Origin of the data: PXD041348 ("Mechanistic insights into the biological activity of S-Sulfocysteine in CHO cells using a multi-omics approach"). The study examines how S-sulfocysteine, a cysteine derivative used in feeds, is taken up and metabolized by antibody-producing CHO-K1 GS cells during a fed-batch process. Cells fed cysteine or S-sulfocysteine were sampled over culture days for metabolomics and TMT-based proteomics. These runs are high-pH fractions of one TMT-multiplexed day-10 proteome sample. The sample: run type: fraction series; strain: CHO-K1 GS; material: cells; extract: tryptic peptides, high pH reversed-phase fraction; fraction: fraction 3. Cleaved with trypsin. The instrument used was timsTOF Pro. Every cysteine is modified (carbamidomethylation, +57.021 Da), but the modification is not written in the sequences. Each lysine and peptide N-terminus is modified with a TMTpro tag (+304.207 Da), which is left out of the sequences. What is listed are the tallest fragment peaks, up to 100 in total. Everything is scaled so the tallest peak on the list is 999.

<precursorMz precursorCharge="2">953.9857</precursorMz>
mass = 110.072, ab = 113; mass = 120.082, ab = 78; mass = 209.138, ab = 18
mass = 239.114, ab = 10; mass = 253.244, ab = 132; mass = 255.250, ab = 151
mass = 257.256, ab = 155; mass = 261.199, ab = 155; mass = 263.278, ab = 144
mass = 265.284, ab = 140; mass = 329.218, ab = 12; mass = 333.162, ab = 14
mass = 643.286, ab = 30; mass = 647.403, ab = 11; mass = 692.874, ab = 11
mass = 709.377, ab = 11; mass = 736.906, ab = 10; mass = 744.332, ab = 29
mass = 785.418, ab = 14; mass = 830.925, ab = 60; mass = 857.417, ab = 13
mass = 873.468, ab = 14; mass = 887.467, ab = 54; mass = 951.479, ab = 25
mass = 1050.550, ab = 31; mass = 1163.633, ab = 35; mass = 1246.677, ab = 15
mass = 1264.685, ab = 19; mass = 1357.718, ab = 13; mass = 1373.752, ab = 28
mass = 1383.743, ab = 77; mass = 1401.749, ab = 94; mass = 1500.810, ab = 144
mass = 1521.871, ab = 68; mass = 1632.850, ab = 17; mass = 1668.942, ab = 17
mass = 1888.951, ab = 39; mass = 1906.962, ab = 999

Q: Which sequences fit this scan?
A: {"DAAFQNVLTHVCLD": "near certain, 99%"}

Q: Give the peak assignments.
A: y5+ = 643.286, y6+ = 744.332, y7+ = 857.417, b4+ = 709.377, b6+ = 951.479, b7+ = 1050.550, b8+ = 1163.633, b9+ = 1264.685, b10+ = 1401.749, b11+ = 1500.810, b12++ = 830.925, b13++ = 887.467, b9-H2O+ = 1246.677, b10-H2O+ = 1383.743, a10+ = 1373.752, p+ = 1906.962, immonium H = 110.072, immonium F = 120.082

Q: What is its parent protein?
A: Outer mitochondrial transmembrane helix translocase (Atad1, A0A8C2LQ05), residues 348 to 361 (other genes whose proteins hold it: 2).

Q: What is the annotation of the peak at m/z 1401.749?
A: The m/z 1401.749 peak is b10+, meaning the first 10 residues (DAAFQNVLTH), charge 1+.

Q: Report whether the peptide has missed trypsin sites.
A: Missed sites: 0.

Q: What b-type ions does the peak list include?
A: b4, b6, b7, b8, b9, b10, b11, b12 and b13.